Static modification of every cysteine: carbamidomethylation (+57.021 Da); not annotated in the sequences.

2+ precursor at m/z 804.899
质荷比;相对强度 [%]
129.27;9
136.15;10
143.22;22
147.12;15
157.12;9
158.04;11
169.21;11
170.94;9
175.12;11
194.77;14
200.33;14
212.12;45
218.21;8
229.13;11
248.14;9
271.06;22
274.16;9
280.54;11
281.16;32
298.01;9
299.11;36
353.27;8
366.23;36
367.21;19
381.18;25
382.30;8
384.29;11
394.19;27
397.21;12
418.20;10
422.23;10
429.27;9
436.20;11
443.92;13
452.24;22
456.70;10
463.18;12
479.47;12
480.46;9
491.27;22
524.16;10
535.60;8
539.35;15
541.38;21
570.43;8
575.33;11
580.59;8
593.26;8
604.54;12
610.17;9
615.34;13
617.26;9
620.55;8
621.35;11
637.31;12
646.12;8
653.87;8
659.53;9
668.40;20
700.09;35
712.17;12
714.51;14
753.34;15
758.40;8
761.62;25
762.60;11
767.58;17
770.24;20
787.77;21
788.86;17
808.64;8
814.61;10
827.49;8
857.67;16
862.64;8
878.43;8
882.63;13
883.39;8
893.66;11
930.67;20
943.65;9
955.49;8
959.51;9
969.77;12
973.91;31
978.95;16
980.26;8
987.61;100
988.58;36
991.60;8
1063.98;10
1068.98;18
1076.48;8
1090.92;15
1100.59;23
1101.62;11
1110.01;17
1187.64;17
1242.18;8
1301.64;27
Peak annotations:
136.15	imm Y
147.12	y1
218.21	y2
381.18	y3
382.30	y3 isotope
384.29	y7^2
394.19	a4
422.23	b4
452.24	y4
491.27	b5-H2O
539.35	y5
668.40	y6
700.09	y13^2
767.58	y7
930.67	y8
987.61	y9
988.58	y9 isotope
1100.59	y10
1101.62	y10 isotope
1187.64	y11
1301.64	y12
Peptide call: (-17.03)-QVPNSIGYVESAYAK [99%]
Chemical formula: C73H109N17O24; Monoisotopic mass: 1607.7831 Da; Intensity explained: 32%; Backbone bonds with an ion: 13 of 14; Measured neutral mass: 1607.783 Da; Residues whose order the peaks leave open: Q1-V2

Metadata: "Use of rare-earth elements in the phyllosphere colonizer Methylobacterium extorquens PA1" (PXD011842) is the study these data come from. In terms of species, the sample is from Methylorubrum extorquens PA1. Recorded for this sample: strain: PA1; material: bacterial cells. The digest was prepared with trypsin. Peptides were fragmented with HCD and the spectra were recorded on Orbitrap Fusion. Fragment masses are of low resolution, good to about 0.5 m/z.